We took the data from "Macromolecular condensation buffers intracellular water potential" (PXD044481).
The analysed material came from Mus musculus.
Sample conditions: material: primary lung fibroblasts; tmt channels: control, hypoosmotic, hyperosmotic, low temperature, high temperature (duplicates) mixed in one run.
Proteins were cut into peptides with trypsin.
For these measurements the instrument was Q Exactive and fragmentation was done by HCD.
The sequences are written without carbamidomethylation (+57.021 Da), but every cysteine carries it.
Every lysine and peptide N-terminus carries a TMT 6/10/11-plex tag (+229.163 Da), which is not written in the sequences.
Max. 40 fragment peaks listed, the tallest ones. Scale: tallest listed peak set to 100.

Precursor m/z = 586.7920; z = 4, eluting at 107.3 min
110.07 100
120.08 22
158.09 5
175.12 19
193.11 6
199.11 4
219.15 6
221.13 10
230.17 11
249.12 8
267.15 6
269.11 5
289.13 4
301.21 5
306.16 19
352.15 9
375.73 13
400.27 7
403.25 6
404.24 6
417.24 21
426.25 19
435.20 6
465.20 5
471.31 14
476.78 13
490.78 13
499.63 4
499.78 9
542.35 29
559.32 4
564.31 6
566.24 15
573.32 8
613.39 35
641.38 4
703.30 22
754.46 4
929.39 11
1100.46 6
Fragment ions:
175.12  y(1) +R
306.16  y(2) +M
435.20  y(3) +E
566.24  y(4) +M
703.30  y(5) +H
352.15  y(5) 2+
929.39  y(7) +PE
465.20  y(7) 2+
1100.46  y(9) +GN
301.21  b(1) +A
400.27  b(2) +V
471.31  b(3) +A
542.35  b(4) +A
613.39  b(5) +A
375.73  b(6) 2+ +H
426.25  b(7) 2+ +T
499.78  b(8) 2+ +F
573.32  b(9) 2+ +F
158.09  y(1)-NH3
289.13  y(2)-NH3
417.24  b(7)-H2O 2+
490.78  b(8)-H2O 2+
564.31  b(9)-H2O 2+
221.13  int. TF-CO
249.12  int. TF
269.11  int. HM
110.07  immonium H
120.08  immonium F
230.17  intact tag
Assignment: AVAAAHTFFVGNPEHMEMR
Confidence: firm
Modified residues: only the fixed ones
Elemental formula: C101[13C]4H159N28[15N]O28S2
Protein's organism: Mus musculus
Observed mass: 2343.139 Da
Residues whose order the peaks leave open: G11-N12, P13-E14